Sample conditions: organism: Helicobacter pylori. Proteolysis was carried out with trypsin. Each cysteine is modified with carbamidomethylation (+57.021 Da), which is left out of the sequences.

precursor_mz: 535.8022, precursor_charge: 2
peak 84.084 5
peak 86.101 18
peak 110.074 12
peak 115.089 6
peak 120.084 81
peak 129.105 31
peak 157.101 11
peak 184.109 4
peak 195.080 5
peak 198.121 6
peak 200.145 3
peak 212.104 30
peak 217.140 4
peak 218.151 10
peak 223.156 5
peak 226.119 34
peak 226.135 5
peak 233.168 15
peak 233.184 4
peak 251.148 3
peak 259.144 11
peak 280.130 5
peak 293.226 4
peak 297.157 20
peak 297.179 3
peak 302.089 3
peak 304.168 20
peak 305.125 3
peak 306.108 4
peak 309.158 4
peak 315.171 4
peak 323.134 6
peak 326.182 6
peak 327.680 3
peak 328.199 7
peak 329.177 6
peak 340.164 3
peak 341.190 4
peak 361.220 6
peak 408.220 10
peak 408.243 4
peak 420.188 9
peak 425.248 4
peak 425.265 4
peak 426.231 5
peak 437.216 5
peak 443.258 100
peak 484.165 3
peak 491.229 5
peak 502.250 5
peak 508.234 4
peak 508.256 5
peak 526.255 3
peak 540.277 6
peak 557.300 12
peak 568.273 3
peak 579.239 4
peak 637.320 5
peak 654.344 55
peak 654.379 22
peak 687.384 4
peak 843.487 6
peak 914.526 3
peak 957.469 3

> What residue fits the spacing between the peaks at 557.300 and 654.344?
A difference of 97.044 is observed; it matches proline (P), residue mass 97.053.

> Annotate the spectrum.
y4+ at 443.258; immonium F at 120.084; y6+ at 654.344; int(PQ) at 226.119; b3+ at 304.168; y5+ at 557.300; y2+ at 218.151; y3-H2O+ at 328.199; y3-NH3+ at 329.177; int(PQ-CO) at 198.121; y5-NH3+ at 540.277; y6-NH3+ at 637.320; y4-NH3+ at 426.231; y4-H2O+ at 425.248; y6++ at 327.680; y8+ at 914.526

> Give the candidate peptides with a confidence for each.
GVFLPNPQAK
Match confidence: 99%

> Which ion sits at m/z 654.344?
Peak m/z 654.344 -> y6+: the last 6 residues (PNPQAK), charge 1+.

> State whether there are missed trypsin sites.
None.

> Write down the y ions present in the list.
y2, y4, y5, y6 and y8.